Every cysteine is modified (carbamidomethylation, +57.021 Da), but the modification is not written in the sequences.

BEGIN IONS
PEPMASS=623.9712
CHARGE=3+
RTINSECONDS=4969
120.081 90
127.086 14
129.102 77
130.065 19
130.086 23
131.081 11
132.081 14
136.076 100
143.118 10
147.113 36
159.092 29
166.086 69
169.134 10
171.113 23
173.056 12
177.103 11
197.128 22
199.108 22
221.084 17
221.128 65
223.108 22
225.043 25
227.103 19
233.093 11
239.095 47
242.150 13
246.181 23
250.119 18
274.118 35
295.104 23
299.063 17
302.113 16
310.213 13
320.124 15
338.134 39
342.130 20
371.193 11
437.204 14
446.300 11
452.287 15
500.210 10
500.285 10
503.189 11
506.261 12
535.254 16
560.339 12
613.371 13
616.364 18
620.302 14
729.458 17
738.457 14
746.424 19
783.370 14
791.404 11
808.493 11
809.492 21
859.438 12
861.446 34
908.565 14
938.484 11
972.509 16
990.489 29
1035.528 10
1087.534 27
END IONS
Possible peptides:
  TFKENYPEDWNSIVK, 99%
Modified residues: none
Chemical formula: C86H124N20O27
Error: -1.4 ppm
Precursor neutral mass: 1868.892 Da
Order not fixed by the main ion series: T1-E4, S12-I13
Interpreted peaks:
  120.08 immonium F
  129.10 y1-H2O
  130.09 y1-NH3
  136.08 immonium Y
  147.11 y1
  159.09 immonium W
  221.13 a2
  246.18 y2
  342.13 internal PED
  446.30 y4
  503.19 internal DWNS
  506.26 b4
  535.25 internal KENY
  560.34 y5
  620.30 b5
  746.42 y6
  783.37 b6
  861.45 y7
  990.49 y8
  1087.53 y9

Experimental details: Sample details: organism: Clostridium kluyveri-dominated enrichment culture; material: cell pellet; medium: mineral medium. The proteins had been digested by trypsin. The spectra come from Q Exactive, and fragmentation was by HCD.